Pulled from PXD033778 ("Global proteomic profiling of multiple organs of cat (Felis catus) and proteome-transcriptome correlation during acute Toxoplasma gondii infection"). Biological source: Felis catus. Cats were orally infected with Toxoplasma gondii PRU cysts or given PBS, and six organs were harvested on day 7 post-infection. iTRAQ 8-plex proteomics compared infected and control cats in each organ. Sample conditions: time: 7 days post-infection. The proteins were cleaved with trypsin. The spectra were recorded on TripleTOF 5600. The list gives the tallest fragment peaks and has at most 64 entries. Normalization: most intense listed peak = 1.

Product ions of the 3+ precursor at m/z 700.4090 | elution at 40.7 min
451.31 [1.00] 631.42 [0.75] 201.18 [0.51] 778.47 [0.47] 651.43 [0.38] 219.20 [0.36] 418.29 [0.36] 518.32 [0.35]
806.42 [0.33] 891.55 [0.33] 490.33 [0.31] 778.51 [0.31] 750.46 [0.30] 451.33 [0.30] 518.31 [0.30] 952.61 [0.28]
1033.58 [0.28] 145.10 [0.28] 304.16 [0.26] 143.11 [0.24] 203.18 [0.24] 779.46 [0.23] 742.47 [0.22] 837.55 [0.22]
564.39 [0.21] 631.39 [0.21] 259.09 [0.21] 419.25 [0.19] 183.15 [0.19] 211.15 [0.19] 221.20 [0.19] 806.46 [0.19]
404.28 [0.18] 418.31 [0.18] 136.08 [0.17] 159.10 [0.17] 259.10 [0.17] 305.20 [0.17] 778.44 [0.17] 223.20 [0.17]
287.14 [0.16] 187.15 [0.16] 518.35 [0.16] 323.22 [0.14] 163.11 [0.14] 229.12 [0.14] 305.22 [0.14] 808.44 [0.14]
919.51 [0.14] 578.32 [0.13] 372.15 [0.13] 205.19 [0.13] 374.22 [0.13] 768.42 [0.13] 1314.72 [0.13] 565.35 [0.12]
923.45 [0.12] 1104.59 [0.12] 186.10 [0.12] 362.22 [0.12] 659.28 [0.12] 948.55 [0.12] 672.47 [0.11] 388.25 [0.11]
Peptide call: (itraq8)-GGVLFIGANESVSLK(itraq8)
Est. probability: 99%
Elemental formula: C81[13C]14H159N23[15N]2O27; Intensity explained: 30%; Protein's organism: Felis catus
Identified fragments: internal GANE = 372.15, b2 = 419.25, y1 = 451.31, a3 = 490.33, b3 = 518.32, y2 = 564.39, b4 = 631.42, y3 = 651.43, b5 = 778.47, y5 = 837.55, b6 = 891.55, y6-H2O = 948.55